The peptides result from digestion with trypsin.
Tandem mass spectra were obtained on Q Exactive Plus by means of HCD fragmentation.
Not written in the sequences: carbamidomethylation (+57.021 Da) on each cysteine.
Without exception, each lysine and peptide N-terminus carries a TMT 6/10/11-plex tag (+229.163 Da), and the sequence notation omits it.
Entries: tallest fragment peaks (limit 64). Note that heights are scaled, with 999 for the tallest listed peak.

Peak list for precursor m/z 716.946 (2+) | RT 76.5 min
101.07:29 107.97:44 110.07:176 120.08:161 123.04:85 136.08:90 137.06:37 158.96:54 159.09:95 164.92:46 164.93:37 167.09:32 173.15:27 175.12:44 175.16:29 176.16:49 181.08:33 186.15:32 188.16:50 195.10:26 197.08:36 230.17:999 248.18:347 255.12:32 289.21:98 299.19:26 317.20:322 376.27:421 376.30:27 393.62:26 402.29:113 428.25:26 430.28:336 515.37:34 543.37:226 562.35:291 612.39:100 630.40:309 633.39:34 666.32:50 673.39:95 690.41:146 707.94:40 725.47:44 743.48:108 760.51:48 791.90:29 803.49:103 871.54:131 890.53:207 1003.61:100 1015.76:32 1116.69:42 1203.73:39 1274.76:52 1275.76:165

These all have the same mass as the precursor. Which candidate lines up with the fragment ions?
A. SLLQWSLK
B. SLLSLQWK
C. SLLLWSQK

B; SLLSLQWK. b and y ions matched to peaks: 7 for A, 13 for B and 7 for C.

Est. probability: 99%
Peak identities: y1 (376.27) | y2 (562.35) | y3 (690.41) | y4 (803.49) | y5 (890.53) | y6 (1003.61) | y7 (1116.69) | b1 (317.20) | b2 (430.28) | b3 (543.37) | b4 (630.40) | b5 (743.48) | b6 (871.54) | y3-NH3 (673.39) | b4-H2O (612.39) | b5-H2O (725.47) | a1 (289.21) | a2 (402.29) | a3 (515.37) | p-H2O++ (707.94) | Q immonium (101.07) | W immonium (159.09) | intact tag (230.17)